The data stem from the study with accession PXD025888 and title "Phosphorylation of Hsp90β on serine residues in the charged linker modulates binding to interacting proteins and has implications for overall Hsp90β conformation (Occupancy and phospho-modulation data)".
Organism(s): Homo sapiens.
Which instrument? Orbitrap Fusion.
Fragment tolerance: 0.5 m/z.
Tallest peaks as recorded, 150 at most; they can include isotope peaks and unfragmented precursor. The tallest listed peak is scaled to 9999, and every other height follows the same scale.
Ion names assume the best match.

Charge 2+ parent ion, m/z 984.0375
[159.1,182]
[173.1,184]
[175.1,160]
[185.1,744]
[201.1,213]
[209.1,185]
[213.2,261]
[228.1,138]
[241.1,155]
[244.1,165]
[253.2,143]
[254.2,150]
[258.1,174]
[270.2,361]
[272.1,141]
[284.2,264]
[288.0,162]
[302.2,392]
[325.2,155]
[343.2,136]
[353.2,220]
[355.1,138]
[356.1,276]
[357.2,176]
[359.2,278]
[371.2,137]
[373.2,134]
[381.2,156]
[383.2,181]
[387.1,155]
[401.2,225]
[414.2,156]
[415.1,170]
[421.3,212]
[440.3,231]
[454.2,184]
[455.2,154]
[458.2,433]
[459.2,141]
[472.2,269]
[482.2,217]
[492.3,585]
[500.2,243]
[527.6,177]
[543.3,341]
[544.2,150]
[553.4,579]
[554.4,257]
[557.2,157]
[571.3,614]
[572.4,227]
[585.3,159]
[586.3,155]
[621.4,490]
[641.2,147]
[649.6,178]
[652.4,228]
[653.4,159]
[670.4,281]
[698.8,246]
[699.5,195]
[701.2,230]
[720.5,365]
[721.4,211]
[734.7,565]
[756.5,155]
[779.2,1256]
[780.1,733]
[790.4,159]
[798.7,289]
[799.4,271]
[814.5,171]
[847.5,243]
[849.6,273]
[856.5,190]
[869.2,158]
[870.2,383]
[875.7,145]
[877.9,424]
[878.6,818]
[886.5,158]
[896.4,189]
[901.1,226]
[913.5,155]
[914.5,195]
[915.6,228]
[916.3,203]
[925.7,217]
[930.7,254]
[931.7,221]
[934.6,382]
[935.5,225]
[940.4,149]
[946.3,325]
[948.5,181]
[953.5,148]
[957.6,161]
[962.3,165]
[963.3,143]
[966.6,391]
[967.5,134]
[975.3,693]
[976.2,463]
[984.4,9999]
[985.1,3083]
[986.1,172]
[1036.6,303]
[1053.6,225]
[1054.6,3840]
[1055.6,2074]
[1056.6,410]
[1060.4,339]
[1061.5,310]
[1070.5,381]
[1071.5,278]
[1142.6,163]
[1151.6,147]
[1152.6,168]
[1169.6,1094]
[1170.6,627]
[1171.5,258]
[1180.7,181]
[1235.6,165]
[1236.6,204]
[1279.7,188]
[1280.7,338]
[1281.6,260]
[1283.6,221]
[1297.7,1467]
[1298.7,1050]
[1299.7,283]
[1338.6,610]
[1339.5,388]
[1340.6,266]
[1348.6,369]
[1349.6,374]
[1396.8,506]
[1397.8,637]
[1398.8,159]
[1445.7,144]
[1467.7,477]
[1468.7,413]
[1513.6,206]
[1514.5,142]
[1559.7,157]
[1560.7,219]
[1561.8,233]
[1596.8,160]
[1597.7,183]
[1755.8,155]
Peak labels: y1 (185.1), y2 (284.2), y3 (421.3), y4 (492.3), y5 (621.4), y6 (720.5), y7 (856.5), y8 (957.6), y9 (1054.6), y10 (1169.6), y11 (1297.7), y12 (1396.8), y13 (1467.7), y13(2+) (734.7), y14 (1596.8), y16(2+) (877.9), y17(2+) (934.6), b2 (213.2), b3 (270.2), b4 (371.2), b5 (500.2), b6 (571.3), b7 (670.4), b9 (913.5), y9-18 (1036.6), y10-18 (1151.6), y10-17 (1152.6), y11-18 (1279.7), y11-17 (1280.7), b4-18 (353.2), b5-18 (482.2), b6-18 (553.4), b7-18 (652.4), b9-17 (896.4), a4 (343.2), a5 (472.2), a6 (543.3), prec-18(2+) (975.3), b6-18 isotope (554.4), b6 isotope (572.4), y6 isotope (721.4), y9 isotope (1055.6), y10 isotope (1170.6), y11-17 isotope (1281.6), y11 isotope (1298.7), y13 isotope (1468.7), y14 isotope (1597.7)
Best candidate: VLGTEAVQDPTK(+8)VEAHVR(+10) (prob. 99%)
Chemical formula: C72[13C]12H141N19[15N]6O28; Precursor error: +0.1 ppm; Matched intensity: 38%; Order not shown by the fragments: none